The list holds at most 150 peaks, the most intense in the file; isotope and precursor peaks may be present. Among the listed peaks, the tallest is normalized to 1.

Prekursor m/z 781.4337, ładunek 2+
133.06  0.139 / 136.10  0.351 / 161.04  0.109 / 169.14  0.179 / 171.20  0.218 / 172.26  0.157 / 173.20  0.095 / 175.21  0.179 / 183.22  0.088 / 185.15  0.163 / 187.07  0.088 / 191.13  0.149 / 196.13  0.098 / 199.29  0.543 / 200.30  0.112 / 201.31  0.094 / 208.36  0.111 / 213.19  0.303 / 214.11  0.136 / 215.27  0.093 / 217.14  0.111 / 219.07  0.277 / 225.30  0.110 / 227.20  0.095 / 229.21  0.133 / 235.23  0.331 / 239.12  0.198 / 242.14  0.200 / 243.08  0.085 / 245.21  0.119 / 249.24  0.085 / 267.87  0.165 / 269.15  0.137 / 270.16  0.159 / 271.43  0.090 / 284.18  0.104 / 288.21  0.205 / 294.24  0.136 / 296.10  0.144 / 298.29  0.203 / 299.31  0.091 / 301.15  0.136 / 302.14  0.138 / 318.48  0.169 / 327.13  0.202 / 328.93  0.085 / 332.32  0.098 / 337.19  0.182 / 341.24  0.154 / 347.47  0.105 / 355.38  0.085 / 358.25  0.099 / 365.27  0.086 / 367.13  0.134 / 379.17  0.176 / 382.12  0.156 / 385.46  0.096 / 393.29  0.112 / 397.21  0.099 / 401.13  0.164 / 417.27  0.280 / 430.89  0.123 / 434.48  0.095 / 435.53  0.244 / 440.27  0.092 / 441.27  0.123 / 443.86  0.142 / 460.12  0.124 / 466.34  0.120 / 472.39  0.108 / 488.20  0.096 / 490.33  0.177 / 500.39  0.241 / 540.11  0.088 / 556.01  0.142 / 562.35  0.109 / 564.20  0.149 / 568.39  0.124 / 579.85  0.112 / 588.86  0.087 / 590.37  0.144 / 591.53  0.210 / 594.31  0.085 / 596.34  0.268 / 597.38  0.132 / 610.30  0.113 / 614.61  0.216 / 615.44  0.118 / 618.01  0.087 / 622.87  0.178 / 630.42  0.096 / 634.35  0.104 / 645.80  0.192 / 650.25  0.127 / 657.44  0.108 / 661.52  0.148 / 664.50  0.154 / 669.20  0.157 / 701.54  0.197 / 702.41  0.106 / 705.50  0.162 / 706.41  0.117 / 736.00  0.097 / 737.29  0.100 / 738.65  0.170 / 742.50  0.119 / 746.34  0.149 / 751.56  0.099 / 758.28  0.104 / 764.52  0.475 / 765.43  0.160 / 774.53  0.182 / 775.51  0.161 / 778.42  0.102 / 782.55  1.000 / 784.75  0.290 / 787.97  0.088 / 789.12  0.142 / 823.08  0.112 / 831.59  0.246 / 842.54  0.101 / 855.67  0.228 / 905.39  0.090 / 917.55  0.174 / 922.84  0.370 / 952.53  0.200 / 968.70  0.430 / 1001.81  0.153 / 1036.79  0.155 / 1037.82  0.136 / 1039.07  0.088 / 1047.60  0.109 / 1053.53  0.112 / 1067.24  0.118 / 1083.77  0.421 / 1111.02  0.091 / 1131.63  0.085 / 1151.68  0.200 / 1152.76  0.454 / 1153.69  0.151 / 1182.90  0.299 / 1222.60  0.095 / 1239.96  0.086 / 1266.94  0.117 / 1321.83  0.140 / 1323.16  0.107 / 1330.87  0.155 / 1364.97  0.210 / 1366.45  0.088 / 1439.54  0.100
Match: VVVIDDFLASGGTLR [high]
Modified residues: none
Elemental formula: C70H116N18O22
Matched intensity: 10%
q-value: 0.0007
From protein: Xanthine phosphoribosyltransferase (xpt, Q9RTY2)
Order not fixed by the main ion series: D6-F7, S10-T13
Interpreted peaks:
a2 171.20
y1 175.21
b2 199.29
a3 or y2-H2O 270.16
y2 288.21
b3 298.29
b4-H2O 393.29
y6 590.37
y7 661.52
y8 774.53
y10 1036.79
y11 1151.68

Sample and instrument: Protease used: trypsin. Tandem mass spectra were obtained by HCD. Low-resolution MS/MS; allow 0.5 m/z on fragment masses.